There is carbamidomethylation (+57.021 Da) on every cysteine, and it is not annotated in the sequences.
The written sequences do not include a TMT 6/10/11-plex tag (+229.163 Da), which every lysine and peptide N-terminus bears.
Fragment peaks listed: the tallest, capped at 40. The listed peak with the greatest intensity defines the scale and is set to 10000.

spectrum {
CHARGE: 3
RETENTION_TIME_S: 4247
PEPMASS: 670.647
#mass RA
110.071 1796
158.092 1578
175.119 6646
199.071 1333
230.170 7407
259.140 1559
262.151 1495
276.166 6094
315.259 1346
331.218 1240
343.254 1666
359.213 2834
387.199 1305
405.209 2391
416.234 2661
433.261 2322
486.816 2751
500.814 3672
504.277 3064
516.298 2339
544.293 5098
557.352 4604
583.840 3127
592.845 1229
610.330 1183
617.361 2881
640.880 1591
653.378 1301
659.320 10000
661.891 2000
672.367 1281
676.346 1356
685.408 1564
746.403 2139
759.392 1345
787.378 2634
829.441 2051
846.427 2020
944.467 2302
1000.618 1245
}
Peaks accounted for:
- 175.119: y1 +R
- 276.166: y2 +T
- 405.209: y3 +E
- 504.277: y4 +V
- 617.361: y5 +L
- 746.403: y6 +E
- 359.213: b1 +E
- 416.234: b2 +G
- 544.293: b3 +Q
- 659.320: b4 +D
- 787.378: b5 +Q
- 158.092: y1-NH3
- 259.140: y2-NH3
- 387.199: y3-H2O
- 829.441: y7-CH4SO
- 944.467: y8-CH4SO
- 331.218: a1
- 516.298: a3
- 230.170: whole tag
Leading candidate: EGQDQSQDM[+15.9949]ELVETR [99%]
PTMs: oxidation on M9
Elemental formula: C77[13C]4H133N22[15N]O34S
Share of listed intensity explained: 62%
Bonds covered: 11 of 14
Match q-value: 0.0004
Source protein: MHC class I antigen (SLA-2, A0A7R8RIF5)
Species: Sus scrofa
Neutral mass: 2008.919 Da

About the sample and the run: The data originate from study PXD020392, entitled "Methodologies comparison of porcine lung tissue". The sample was sourced from Sus scrofa domesticus. Experimental condition: material: lung tissue; tmt mix: control and hydrogen sulfide inhalation lung samples; fraction: fraction 4. Digestion was done with trypsin. Peptides were fragmented with HCD and the spectra were recorded on Orbitrap Fusion Lumos.